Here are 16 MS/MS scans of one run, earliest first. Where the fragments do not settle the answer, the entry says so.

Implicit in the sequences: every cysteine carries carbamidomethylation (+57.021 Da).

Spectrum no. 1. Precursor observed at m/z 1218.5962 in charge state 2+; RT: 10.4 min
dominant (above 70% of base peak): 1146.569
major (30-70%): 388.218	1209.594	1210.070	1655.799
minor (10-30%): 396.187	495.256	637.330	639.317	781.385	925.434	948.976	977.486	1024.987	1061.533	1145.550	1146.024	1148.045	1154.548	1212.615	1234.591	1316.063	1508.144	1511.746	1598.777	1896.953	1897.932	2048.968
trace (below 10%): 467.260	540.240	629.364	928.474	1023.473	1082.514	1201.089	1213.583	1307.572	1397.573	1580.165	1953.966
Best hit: GSP[Oxidation]GPAGP[Oxidation]KGSP[Oxidation]GEAGRP[Oxidation]GEAGLP[Oxidation]GAK
Confidence in the match: tentative
Other candidates: none
Assigned peaks: 388.218 y4+, 396.187 int. P[Oxidation]GPAG, 467.260 int. PAGP[Oxidation]K, 540.240 b7+, 629.364 y7+, 781.385 b9+, 925.434 b11+, 928.474 y10+, 948.976 y20++, 977.486 y21++, 1024.987 b23++, 1061.533 y23++, 1145.550 b26++, 1146.569 y25++, 1209.594 parent-H2O++, 1210.070 parent-NH3++, 1511.746 y16+, 1598.777 y17+, 1655.799 y18+, 1896.953 y20+, 1953.966 y21+, 2048.968 b23+

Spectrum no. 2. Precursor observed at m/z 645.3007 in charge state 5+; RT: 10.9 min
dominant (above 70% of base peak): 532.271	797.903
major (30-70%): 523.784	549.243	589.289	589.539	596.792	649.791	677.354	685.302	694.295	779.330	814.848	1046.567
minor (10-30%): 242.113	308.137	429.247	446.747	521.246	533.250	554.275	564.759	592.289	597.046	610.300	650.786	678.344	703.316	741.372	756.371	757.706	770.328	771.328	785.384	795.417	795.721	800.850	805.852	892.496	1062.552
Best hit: DGSP[Oxidation]GGKGDRGENGSP[Oxidation]GAP[Oxidation]GAP[Oxidation]GHPGPP[Oxidation]GPVGPAGK
Confidence in the match: speculative
Other candidates: none
Assigned peaks: 242.113 int. P[Oxidation]GA, 308.137 b7++, 429.247 y5+, 446.747 y10++, 523.784 y12++, 532.271 y18+++, 549.243 int. P[Oxidation]GAP[Oxidation]GH, 650.786 b14++, 677.354 y15++, 685.302 b15-H2O++, 694.295 b15++, 741.372 y17++, 770.328 b17-H2O++, 779.330 b17++, 797.903 y18++, 805.852 b18-H2O++, 814.848 b18++, 892.496 y10+, 1046.567 y12+

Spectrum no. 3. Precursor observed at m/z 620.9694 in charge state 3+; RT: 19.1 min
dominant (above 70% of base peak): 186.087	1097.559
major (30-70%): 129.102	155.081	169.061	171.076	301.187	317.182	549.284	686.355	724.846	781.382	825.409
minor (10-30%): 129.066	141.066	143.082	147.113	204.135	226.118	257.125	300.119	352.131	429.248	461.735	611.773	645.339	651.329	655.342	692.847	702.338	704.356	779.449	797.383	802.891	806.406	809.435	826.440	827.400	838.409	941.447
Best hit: GQAGVM[Oxidation]GFP[Oxidation]GPKGAAGEP[Oxidation]GK
Confidence in the match: speculative
Other candidates: none
Assigned peaks: 129.066 int. AG, 129.102 y1-H2O+, 143.082 int. AA, 147.113 y1+, 155.081 int. GP, 169.061 b2-NH3+, 171.076 int. P[Oxidation]G, 186.087 b2+, 204.135 y2+, 257.125 b3+, 300.119 int. GEP[Oxidation], 317.182 y3+, 352.131 int. M[Oxidation]GF, 549.284 y12++, 651.329 y14++, 692.847 y15-CH4SO++, 702.338 y8+, 724.846 y15++, 802.891 y17++, 806.406 y18-CH4SO++, 838.409 y18++, 1097.559 y12+

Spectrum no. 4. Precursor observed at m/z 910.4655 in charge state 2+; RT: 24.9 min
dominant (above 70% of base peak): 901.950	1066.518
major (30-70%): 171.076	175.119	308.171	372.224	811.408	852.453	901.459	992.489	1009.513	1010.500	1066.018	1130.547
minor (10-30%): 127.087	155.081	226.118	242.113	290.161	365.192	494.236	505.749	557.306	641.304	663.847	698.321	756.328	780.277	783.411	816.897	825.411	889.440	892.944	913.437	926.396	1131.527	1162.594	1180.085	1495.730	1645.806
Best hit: GLHGEFGLP[Oxidation]GPAGPRGER
Confidence in the match: speculative
Other candidates: none
Assigned peaks: 127.087 int. GP-CO, 155.081 int. GP, 171.076 int. P[Oxidation]G, 175.119 y1+, 226.118 int. GPA, 290.161 b3-H2O+, 308.171 b3+, 365.192 b4+, 494.236 b5+, 641.304 b6+, 663.847 y13++, 698.321 b7+, 783.411 a8+, 811.408 b8+, 816.897 y16-NH3++, 825.411 y16++, 901.459 parent-H2O++, 901.950 parent-NH3++, 992.489 y10-NH3+, 1009.513 y10+, 1162.594 y12-NH3+, 1495.730 y15-NH3+, 1645.806 b17+

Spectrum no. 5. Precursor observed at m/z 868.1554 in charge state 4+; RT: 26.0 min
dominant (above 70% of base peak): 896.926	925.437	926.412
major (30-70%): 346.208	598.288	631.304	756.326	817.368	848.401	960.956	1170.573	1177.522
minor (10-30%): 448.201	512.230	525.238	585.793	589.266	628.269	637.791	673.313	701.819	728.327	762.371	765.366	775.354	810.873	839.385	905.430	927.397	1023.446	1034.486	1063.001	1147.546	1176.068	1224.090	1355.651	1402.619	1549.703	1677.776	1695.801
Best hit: GAP[Oxidation]GDRGEP[Oxidation]GPPGPAGFAGPPGADGQPGAKGEP[Oxidation]GDAGAK
Confidence in the match: speculative
Other candidates: none
Assigned peaks: 346.208 y4+, 512.230 b11++, 585.793 y13++, 589.266 b13++, 598.288 y20+++, 628.269 int. P[Oxidation]GDRGE, 631.304 y7+, 637.791 b14++, 673.313 b15++, 701.819 b16++, 728.327 a8+, 756.326 b8+, 775.354 b17++, 810.873 b18++, 817.368 y9+, 839.385 b19++, 848.401 y19++, 896.926 y20++, 905.430 y31+++, 925.437 y21++, 960.956 y22++, 1023.446 b11+, 1034.486 y23++, 1063.001 y24++, 1170.573 y13+, 1177.522 b13+, 1224.090 y28++, 1355.651 y15+, 1549.703 b17+, 1677.776 b19+, 1695.801 y19+

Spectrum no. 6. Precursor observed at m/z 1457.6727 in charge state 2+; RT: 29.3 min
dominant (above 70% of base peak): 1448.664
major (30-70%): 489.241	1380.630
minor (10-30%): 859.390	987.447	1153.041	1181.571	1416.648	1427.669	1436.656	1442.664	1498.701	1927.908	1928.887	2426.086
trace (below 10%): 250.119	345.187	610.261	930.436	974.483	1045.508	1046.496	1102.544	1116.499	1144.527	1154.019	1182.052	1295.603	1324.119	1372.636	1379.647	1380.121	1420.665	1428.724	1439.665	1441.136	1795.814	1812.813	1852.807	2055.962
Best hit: GPP[Oxidation]GPMGPPGLAGPP[Oxidation]GESGREGAP[Oxidation]GAEGSP[Oxidation]GR
Confidence in the match: speculative
Other candidates: none
Assigned peaks: 250.119 b3-H2O+, 345.187 y3+, 489.241 y5+, 610.261 b7+, 859.390 y9+, 930.436 y10+, 974.483 b11+, 987.447 y11+, 1045.508 b12+, 1102.544 b13+, 1116.499 y12+, 1144.527 y25-NH3++, 1153.041 y25++, 1181.571 y26++, 1295.603 y28++, 1324.119 y29++, 1380.630 y30++, 1416.648 y15+, 1420.665 y31-NH3++, 1448.664 parent-H2O++, 1498.701 b17+, 1795.814 y19-NH3+, 1812.813 y19+, 1852.807 y20-NH3+, 1927.908 b21+, 2055.962 b23+, 2426.086 b27+

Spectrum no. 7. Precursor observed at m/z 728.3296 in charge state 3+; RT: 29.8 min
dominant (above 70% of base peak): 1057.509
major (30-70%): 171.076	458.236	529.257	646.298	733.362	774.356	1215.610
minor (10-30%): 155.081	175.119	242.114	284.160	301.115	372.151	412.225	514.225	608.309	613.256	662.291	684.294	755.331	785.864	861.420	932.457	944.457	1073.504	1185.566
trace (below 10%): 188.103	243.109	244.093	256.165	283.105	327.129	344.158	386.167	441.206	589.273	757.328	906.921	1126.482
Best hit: GDAGAP[Oxidation]GAP[Oxidation]GSQGAP[Oxidation]GLQGMPGER
Confidence in the match: fair
Other candidates: none
Assigned peaks: 155.081 int. PG, 171.076 int. P[Oxidation]G, 175.119 y1+, 242.114 int. GAP[Oxidation], 244.093 b3+, 283.105 b4-H2O+, 284.160 int. P[Oxidation]GL, 301.115 b4+, 344.158 y3-NH3+, 372.151 b5+, 386.167 int. P[Oxidation]GSQ, 441.206 y4-NH3+, 458.236 y4+, 514.225 int. P[Oxidation]GSQGA, 529.257 y10++, 589.273 y5+, 613.256 b8+, 646.298 y6+, 757.328 y7-NH3+, 774.356 y7+, 785.864 y16++, 944.457 y9+, 1057.509 y10+, 1126.482 b14+, 1185.566 y12+

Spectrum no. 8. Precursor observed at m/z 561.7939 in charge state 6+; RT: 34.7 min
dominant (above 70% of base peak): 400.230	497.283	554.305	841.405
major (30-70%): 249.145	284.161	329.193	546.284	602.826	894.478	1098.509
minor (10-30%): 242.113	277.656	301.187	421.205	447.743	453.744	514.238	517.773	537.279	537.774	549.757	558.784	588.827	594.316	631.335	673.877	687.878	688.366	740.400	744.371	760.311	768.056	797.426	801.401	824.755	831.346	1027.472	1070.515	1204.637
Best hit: unknown

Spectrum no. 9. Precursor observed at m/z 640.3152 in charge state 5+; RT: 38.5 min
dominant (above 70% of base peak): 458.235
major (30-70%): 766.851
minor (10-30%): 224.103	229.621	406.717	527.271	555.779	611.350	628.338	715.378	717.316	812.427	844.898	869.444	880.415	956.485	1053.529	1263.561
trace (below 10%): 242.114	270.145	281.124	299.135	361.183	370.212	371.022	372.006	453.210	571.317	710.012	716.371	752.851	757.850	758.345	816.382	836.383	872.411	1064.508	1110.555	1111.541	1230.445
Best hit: GPSGPP[Oxidation]GPDGNKGEP[Oxidation]GVVGAVGTAGPSGPSGLPGER
Confidence in the match: tentative
Other candidates: none
Assigned peaks: 224.103 b3-H2O+, 229.621 y4++, 242.114 b3+, 270.145 int. P[Oxidation]GV, 281.124 b4-H2O+, 299.135 b4+, 361.183 y3+, 406.717 y8++, 458.235 y4+, 527.271 y11++, 555.779 y12++, 571.317 y5+, 628.338 y6+, 715.378 y7+, 717.316 b16++, 757.850 b17-H2O++, 758.345 b17-NH3++, 766.851 b17++, 812.427 y8+, 816.382 b18++, 836.383 b19-NH3++, 844.898 b19++, 869.444 y9+, 880.415 b20++, 956.485 y10+, 1053.529 y11+, 1064.508 b25-NH3++, 1110.555 y12+, 1263.561 b14+

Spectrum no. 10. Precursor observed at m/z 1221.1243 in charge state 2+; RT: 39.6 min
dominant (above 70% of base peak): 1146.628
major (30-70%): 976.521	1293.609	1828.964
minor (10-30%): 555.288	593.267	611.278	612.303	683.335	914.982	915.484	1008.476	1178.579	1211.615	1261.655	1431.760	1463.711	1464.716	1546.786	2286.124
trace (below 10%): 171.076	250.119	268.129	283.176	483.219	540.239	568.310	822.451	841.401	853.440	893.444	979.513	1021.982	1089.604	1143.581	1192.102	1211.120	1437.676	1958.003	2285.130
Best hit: GARGPTGKPGPKGTSGGDGPPGPPGER
Confidence in the match: tentative
Other candidates: none
Assigned peaks: 555.288 y5+, 612.303 y6+, 822.451 b9+, 976.521 b11+

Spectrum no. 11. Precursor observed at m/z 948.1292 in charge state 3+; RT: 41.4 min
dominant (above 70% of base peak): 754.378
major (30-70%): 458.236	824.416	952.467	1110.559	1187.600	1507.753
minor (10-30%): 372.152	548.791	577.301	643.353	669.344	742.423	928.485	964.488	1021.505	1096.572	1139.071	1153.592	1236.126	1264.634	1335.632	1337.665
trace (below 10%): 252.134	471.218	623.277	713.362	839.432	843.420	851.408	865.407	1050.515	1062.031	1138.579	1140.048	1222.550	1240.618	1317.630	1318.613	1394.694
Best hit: GEQGPPGPP[Oxidation]GFQGLP[Oxidation]GPSGPAGEVGKPGER
Confidence in the match: fair
Other candidates: none
Assigned peaks: 252.134 int. GPP, 372.152 b4+, 458.236 y4+, 548.791 y11++, 577.301 y12++, 623.277 b7+, 643.353 y6+, 669.344 y14++, 742.423 y7+, 754.378 y16++, 839.432 y18++, 843.420 y27+++, 928.485 y9+, 1062.031 y22++, 1096.572 y11+, 1110.559 y23++, 1139.071 y24++, 1153.592 y12+, 1187.600 y25++, 1222.550 b13+, 1236.126 y26++, 1240.618 y13+, 1264.634 y27++, 1317.630 b14-H2O+, 1318.613 b14-NH3+, 1335.632 b14+, 1337.665 y14+, 1394.694 y15+, 1507.753 y16+

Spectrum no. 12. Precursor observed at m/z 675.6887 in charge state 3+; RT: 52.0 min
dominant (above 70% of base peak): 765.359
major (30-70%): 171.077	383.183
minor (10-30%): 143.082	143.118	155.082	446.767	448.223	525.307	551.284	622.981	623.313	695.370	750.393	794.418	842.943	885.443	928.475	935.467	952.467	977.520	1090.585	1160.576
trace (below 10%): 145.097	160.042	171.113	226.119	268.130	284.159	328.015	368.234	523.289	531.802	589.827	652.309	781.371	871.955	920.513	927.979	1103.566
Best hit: GLP[Oxidation]GP[Oxidation]P[Oxidation]GIKGPAGIP[Oxidation]GFP[Oxidation]GMK
Confidence in the match: speculative
Other candidates: none
Assigned peaks: 143.082 int. P[Oxidation]G-CO, 143.118 a2+, 155.082 int. GP, 171.077 int. P[Oxidation]G, 171.113 b2+, 226.119 int. GPA, 284.159 b3+, 383.183 y7++, 448.223 y4+, 652.309 y6+, 765.359 y7+, 842.943 y17++, 927.979 y19++, 928.475 y19++ iso1, 935.467 y9+, 1090.585 b12+, 1103.566 y11+, 1160.576 y12+

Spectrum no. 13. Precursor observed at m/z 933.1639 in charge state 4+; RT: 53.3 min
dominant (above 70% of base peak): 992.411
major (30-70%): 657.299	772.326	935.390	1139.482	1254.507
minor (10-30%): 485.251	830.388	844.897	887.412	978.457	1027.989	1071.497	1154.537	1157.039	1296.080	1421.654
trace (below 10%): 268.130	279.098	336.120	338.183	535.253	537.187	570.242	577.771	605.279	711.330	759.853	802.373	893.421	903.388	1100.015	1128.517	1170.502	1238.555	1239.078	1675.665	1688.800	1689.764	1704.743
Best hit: GPQGHQGPAGPP[Oxidation]GPP[Oxidation]GPP[Oxidation]GPP[Oxidation]GVSGGGYDFGYDGDFYR
Confidence in the match: tentative
Other candidates: none
Assigned peaks: 268.130 int. GPP[Oxidation], 279.098 int. YD, 336.120 int. GYD, 338.183 y2+, 485.251 y3+, 535.253 int. PP[Oxidation]GPP[Oxidation]G, 570.242 y9++, 577.771 b13++, 605.279 b6+, 657.299 y5+, 711.330 b16++, 759.853 b17++, 772.326 y6+, 830.388 b9+, 844.897 b19++, 887.412 b10+, 893.421 b20++, 935.390 y7+, 978.457 b22++, 992.411 y8+, 1027.989 b23++, 1071.497 b24++, 1100.015 b25++, 1128.517 b26++, 1139.482 y9+, 1154.537 b13+, 1157.039 b27++, 1254.507 y10+, 1296.080 b29++, 1421.654 b16+, 1675.665 y15+

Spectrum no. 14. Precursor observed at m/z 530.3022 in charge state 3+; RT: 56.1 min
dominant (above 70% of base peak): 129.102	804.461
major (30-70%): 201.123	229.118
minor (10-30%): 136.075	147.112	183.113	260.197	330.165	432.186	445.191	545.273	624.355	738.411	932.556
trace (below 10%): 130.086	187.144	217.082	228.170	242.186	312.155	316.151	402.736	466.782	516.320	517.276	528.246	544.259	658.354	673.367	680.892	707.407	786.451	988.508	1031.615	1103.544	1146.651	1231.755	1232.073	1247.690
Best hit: IDITDVKPGNYILK
Confidence in the match: firm
Other candidates: none
Elemental formula: C73H121N17O22
Bonds covered: 11 of 13
Order not shown by the fragments: G9-Y11
Assigned peaks: 129.102 y1-H2O+, 130.086 y1-NH3+, 136.075 imm Y, 147.112 y1+, 187.144 y3++, 201.123 a2+, 217.082 int. TD, 228.170 int. VK, 229.118 b2+, 242.186 y2-H2O+, 260.197 y2+, 312.155 int. DIT-H2O, 316.151 int. TDV, 330.165 int. DIT, 402.736 y7++, 432.186 int. PGNY, 445.191 int. DITD, 466.782 y8++, 516.320 y9++, 545.273 int. PGNYI, 624.355 y11++, 658.354 int. PGNYIL, 680.892 y12++, 707.407 y6+, 738.411 y13++, 804.461 y7+, 932.556 y8+, 1031.615 y9+, 1146.651 y10+, 1247.690 y11+

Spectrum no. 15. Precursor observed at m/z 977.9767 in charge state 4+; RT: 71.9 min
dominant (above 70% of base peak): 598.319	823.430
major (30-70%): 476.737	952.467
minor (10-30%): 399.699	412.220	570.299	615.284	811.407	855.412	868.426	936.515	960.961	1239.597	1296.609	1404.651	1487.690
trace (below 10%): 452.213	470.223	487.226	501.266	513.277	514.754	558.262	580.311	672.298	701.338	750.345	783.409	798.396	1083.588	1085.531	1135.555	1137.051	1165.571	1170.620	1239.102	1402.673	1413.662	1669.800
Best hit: GRTGDAGPVGPP[Oxidation]GPP[Oxidation]GPP[Oxidation]GPPGPPSAGFDFSFLPQPPQEK
Confidence in the match: speculative
Other candidates: GRTGDAGPVGPP[Oxidation]GPP[Oxidation]GPPGPP[Oxidation]GPPSAGFDFSFLPQPPQEK (speculative)
The fragments leave the site open.
Assigned peaks (first sequence): 412.220 y7++, 452.213 int. PPQE, 487.226 b5+, 501.266 y4+, 558.262 b6+, 580.311 y5-H2O+, 598.319 y5+, 615.284 b7+, 783.409 a9+, 811.407 b9+, 823.430 y7+, 868.426 b10+, 936.515 y8+, 960.961 b22++, 1083.588 y9+, 1135.555 b13+, 1137.051 b26++, 1165.571 b27++, 1170.620 y10+, 1239.102 b28++, 1239.597 b28++ iso1, 1296.609 b29++, 1402.673 b16+, 1404.651 b31-H2O++, 1413.662 b31++, 1669.800 b19+

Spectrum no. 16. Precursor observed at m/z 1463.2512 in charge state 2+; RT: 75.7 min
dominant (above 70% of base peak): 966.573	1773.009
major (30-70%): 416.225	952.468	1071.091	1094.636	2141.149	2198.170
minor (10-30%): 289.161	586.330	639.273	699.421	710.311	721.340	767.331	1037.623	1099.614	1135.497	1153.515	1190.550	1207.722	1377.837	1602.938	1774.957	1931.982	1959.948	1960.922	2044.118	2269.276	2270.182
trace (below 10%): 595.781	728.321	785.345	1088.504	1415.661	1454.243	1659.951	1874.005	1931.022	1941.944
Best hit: GPSGEAGTAGPP[Oxidation]GTP[Oxidation]GPQGLLGAPGILGLPGSR
Confidence in the match: speculative
Other candidates: none
Assigned peaks: 416.225 y4+, 586.330 y6+, 639.273 b8-H2O+, 699.421 y7+, 710.311 b9-H2O+, 728.321 b9+, 767.331 b10-H2O+, 785.345 b10+, 966.573 y10+, 1037.623 y11+, 1071.091 y23++, 1094.636 y12+, 1099.614 y24++, 1135.497 b14-H2O+, 1153.515 b14+, 1207.722 y13+, 1377.837 y15+, 1454.243 parent-H2O++, 1602.938 y17+, 1659.951 y18+, 1773.009 y19+, 1941.944 b23-H2O+, 1959.948 b23+, 2044.118 y22+, 2141.149 y23+, 2198.170 y24+

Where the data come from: The biological source of the sample is Homo sapiens. Conditions of this sample: material: dermis (de-epithelialized skin); extract: 4 M guanidine hydrochloride (integral ECM fraction). Peptides were produced with trypsin as the protease. Acquisition instrument: Q Exactive.